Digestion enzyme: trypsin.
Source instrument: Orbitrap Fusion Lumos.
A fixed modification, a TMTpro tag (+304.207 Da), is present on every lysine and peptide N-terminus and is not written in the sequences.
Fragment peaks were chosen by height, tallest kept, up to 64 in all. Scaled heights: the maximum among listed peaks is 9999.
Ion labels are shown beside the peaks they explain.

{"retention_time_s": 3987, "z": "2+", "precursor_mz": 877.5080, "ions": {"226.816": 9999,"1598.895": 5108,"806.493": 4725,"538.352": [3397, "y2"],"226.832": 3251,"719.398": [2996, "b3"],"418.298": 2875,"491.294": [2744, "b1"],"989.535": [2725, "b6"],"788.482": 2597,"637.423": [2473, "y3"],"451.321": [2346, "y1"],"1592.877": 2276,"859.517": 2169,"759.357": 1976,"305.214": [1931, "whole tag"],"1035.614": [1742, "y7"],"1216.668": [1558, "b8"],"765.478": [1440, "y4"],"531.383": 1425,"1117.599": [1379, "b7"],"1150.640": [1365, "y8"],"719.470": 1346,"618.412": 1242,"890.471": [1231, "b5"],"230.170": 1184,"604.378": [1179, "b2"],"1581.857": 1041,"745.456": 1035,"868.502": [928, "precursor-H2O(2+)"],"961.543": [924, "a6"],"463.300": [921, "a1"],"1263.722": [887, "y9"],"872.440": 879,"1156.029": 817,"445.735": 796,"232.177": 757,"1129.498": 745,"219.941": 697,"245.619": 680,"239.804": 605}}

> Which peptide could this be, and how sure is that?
{"WIDNGVQVSK": 0.99}

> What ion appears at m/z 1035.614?
Peak m/z 1035.614 -> y7: the last 7 residues (NGVQVSK), charge 1+.

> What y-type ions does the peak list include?
y1, y2, y3, y4, y7, y8 and y9.